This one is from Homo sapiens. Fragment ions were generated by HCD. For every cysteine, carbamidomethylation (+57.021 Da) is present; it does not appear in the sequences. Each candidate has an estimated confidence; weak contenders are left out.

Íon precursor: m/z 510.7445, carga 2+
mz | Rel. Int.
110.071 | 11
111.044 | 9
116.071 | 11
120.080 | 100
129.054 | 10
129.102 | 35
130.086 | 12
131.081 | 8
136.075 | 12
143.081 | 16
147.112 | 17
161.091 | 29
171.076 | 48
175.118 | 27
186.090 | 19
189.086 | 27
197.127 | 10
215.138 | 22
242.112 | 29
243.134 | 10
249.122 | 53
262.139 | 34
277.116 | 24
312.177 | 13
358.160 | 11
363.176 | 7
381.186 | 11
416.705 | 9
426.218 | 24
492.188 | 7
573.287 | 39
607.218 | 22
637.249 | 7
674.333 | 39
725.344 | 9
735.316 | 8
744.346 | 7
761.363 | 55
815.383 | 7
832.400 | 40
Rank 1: TSASTFNHR
Match probability: 99%
Could also be: none
Mods: none
Chemical formula: C42H65N15O15
Share of listed intensity explained: 63%
Cleavages seen: 7 of 8
Protein's organism: Homo sapiens
Ion assignments:
ion	m/z
imm. H	110.07
imm. F	120.08
a2	161.09
b2-H2O	171.08
y1	175.12
b2	189.09
b3-H2O	242.11
int. TF	249.12
y2	312.18
y6++	381.19
y7++	416.71
y3	426.22
y4	573.29
y5	674.33
y6	761.36
y7-NH3	815.38
y7	832.40